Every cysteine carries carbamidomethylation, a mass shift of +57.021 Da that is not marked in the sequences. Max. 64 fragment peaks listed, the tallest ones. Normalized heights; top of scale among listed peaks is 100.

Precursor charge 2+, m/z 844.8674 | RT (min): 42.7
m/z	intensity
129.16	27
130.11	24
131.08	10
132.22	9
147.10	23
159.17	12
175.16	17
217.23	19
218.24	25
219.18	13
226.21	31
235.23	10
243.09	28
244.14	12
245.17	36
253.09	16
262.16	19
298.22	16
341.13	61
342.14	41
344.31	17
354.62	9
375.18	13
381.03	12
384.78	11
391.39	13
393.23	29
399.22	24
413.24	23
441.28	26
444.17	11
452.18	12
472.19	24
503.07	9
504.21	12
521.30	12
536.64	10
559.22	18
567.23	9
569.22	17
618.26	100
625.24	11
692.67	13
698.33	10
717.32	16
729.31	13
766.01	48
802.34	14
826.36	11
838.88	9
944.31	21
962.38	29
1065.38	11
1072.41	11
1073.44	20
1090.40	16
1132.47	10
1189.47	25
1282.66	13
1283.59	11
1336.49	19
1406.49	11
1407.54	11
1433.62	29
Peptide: SAPPFVQCGWCHDK
Confidence in the match: high
Elemental formula: C74H105N21O21S2
Bond coverage: 11 of 13
Protein match: Hepatocyte growth factor receptor (MET, P08581)
Residues: 531-544
Measured neutral mass: 1687.720 Da
Cleavage: one end was not made by the enzyme
Residues whose order the peaks leave open: S1-A2, G9-W10
Matched peaks:
y1-H2O 129.16
y1 147.10
y2-NH3 245.17
y2 262.16
y3 399.22
a5 472.19
y4 559.22
y11++ 717.32
y12++ 766.01
y6 802.34
y7-H2O or b9 944.31
y7 962.38
y8-H2O 1072.41
y8 1090.40
y9 1189.47
y10 1336.49
y11 1433.62

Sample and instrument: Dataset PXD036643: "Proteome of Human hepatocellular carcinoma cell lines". The sample was sourced from Homo sapiens. Sample conditions: run type: fraction series; strain: HCCLM3; material: cultured cells; health: hepatocellular carcinoma; medium: DMEM with 10% fetal bovine serum; extract: whole-cell lysate tryptic peptides, high-pH reversed-phase fractionated; fraction: 4. Cleavage enzyme: trypsin. Instrument = Q Exactive HF; fragmentation = HCD. Fragments were measured at unit resolution, so match them within 0.5 m/z.